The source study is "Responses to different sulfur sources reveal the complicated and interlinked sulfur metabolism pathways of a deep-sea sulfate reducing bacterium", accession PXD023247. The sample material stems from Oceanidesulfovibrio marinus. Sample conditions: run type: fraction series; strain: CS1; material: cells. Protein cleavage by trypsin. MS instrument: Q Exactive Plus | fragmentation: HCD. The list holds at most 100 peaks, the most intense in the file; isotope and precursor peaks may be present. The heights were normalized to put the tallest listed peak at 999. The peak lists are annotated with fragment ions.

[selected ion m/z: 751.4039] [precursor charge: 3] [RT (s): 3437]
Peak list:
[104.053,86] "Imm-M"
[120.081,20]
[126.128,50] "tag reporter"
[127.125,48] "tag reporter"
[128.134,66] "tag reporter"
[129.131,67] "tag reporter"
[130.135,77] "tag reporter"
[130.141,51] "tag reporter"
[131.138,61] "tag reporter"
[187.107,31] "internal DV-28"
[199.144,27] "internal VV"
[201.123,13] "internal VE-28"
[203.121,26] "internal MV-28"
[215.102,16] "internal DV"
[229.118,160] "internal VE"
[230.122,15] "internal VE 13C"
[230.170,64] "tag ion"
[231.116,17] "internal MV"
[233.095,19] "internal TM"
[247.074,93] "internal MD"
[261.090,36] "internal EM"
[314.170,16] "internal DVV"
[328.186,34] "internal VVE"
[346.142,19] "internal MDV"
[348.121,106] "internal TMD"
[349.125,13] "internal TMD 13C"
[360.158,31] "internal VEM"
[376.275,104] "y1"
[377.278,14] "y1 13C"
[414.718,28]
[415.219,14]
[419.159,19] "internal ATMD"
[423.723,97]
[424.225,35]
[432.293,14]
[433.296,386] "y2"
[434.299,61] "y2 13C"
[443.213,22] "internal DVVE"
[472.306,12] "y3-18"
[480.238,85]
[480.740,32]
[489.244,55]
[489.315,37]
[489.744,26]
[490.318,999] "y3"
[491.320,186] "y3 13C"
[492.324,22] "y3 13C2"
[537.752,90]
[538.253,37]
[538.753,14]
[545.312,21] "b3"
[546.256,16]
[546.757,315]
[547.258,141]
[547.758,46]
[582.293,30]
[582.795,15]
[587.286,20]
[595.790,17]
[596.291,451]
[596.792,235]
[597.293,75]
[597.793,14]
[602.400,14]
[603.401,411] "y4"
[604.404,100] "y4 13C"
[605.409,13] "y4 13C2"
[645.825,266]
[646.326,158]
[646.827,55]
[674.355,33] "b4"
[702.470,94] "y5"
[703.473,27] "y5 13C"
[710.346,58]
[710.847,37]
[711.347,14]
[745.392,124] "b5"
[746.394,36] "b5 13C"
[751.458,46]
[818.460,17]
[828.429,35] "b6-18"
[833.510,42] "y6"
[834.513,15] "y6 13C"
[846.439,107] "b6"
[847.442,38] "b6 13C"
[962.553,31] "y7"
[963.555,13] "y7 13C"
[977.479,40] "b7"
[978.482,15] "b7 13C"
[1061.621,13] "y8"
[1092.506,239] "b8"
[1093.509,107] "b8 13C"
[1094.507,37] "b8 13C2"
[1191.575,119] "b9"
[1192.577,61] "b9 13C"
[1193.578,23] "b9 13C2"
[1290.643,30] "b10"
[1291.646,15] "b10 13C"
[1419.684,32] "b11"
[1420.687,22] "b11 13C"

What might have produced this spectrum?
[TMT6plex]-VTDEATMDVVEMVLGGK[TMT6plex] [confident, 99%]

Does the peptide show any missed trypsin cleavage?
Missed sites: 0.

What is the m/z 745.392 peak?
The peak at m/z 745.392 comes from b5, that is, the first 5 residues (VTDEA), charge 1+.

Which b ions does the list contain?
b3, b4, b5, b6, b7, b8, b9, b10 and b11.

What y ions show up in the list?
y1, y2, y3, y4, y5, y6, y7 and y8.